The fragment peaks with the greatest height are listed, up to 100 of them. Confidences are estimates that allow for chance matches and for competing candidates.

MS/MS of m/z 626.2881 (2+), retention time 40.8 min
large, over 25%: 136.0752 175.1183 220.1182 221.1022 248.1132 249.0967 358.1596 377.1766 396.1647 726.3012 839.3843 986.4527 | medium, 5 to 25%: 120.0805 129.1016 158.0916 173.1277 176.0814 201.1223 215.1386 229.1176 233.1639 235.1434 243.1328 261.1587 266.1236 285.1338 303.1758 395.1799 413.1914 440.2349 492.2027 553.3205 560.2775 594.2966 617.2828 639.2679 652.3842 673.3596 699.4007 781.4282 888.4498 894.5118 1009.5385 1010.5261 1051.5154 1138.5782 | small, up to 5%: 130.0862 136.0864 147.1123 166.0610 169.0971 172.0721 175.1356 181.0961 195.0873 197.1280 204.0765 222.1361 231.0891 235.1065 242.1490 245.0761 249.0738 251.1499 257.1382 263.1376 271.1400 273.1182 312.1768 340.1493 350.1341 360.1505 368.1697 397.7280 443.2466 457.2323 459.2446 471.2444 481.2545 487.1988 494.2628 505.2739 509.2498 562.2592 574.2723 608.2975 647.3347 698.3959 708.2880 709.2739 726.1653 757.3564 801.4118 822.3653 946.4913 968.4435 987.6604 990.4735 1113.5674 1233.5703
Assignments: 249.0967 (b2-NH3), 986.4527 (y8), 175.1183 (y1), 726.3012 (y6), 839.3843 (y7), 396.1647 (b3-NH3), 377.1766 (y3), 248.1132 (b2-H2O), 173.1277 (int IS-CO), 120.0805 (F immonium), 201.1223 (int IS), 266.1236 (b2), 233.1639 (int FI-CO), 617.2828 (parent-H2O²⁺), 639.2679 (y5), 413.1914 (b3), 395.1799 (b3-H2O), 158.0916 (y1-NH3), 285.1338 (int HF), 492.2027 (y4), 261.1587 (int FI), 360.1505 (y3-NH3), 257.1382 (int HF-CO), 562.2592 (y9²⁺), 509.2498 (b4-NH3), 273.1182 (y2-NH3), 235.1065 (int SF), 709.2739 (y6-NH3), 968.4435 (y8-H2O), 350.1341 (int SFD), 822.3653 (y7-NH3), 708.2880 (y6-H2O)
Candidate peptides:
1. QHFISFDSDR: 99%
Mods: none
Molecular formula: C55H78N16O18
Error: -5.1 ppm
Share of listed intensity explained: 55%
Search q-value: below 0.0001
Order taken from the database: S8-D9
Apparently also in the isolation window: LEDLEVIQHR [z=2] - 243.1328 (b2), 312.1768 (y2), 358.1596 (b3), 440.2349 (y3), 471.2444 (b4), 553.3205 (y4), 652.3842 (y5), 781.4282 (y6), 894.5118 (y7), 1009.5385 (y8), 1138.5782 (y9)

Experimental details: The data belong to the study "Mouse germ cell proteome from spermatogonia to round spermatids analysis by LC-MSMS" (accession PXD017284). The sample analysed here came from Mus musculus. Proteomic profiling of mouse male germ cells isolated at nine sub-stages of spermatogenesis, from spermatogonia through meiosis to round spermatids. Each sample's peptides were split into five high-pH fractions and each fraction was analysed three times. Sample details: material: male germ cells; fraction: fraction 1. Peptides were generated by digestion with trypsin. The mass spectrometer used was Q Exactive HF, with HCD as the fragmentation method.